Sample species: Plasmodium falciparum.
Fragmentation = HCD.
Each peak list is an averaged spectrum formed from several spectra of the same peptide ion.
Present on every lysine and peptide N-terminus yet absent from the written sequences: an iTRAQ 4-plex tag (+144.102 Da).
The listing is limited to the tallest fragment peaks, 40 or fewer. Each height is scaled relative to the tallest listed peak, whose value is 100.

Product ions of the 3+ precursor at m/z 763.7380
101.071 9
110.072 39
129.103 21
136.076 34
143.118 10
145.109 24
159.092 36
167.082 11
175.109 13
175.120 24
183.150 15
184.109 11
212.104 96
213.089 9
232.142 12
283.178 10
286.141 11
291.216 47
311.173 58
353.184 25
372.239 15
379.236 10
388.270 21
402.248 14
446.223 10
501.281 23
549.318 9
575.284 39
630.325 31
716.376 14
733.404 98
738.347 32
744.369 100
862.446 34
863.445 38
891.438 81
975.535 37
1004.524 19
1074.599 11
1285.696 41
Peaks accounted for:
744.37,b5
733.40,y7
212.10,internal PN
891.44,b6
311.17,internal PNV
1285.70,y12
863.45,a6
975.54,y9
862.45,y8
630.33,b4
175.12,y1
145.11,whole tag
501.28,b3
1004.52,b7
372.24,b2
402.25,y4
716.38,y7-17
232.14,y2
184.11,internal PN-28
1074.60,y10
101.07,Imm-Q
549.32,y5
Peptide: VQEENFIPNVIEPSFGIGR
Assignment confidence: almost certain, 99%
Modifications: only the fixed ones